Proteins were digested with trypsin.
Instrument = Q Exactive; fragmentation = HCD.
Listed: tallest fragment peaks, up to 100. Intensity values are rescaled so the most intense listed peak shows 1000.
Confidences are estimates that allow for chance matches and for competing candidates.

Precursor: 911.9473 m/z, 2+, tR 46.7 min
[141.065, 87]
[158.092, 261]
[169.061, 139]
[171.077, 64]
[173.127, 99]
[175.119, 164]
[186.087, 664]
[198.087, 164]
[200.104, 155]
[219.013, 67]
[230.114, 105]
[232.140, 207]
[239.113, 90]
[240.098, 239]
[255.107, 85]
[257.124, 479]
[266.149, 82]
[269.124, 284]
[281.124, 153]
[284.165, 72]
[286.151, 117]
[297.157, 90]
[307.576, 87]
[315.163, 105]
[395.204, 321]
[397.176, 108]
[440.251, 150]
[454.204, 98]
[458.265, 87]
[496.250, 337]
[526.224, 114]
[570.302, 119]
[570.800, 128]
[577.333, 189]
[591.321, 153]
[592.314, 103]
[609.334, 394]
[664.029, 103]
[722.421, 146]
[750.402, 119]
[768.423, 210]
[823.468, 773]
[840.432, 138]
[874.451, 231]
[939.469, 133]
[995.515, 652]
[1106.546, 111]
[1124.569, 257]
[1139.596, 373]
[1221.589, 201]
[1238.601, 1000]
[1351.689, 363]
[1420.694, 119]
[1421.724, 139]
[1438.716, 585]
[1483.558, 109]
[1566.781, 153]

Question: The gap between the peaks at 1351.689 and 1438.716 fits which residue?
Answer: Subtraction gives 87.027, which matches the residue mass of serine (S) (87.032).

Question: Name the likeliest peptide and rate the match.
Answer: NAAQSINEGDTILTYGR
Probability correct: 0.99

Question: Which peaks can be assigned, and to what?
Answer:
m/z 158.092: a2
m/z 169.061: b2-NH3
m/z 175.119: y1
m/z 186.087: b2
m/z 200.104: internal AQ
m/z 232.140: y2
m/z 239.113: b3-H2O
m/z 240.098: b3-NH3
m/z 257.124: b3
m/z 395.204: y3
m/z 454.204: b5-H2O
m/z 496.250: y4
m/z 591.321: y5-H2O
m/z 592.314: y5-NH3
m/z 609.334: y5
m/z 722.421: y6
m/z 823.468: y7
m/z 995.515: y9
m/z 1106.546: y10-H2O
m/z 1238.601: y11
m/z 1351.689: y12
m/z 1420.694: y13-H2O
m/z 1438.716: y13
m/z 1566.781: y14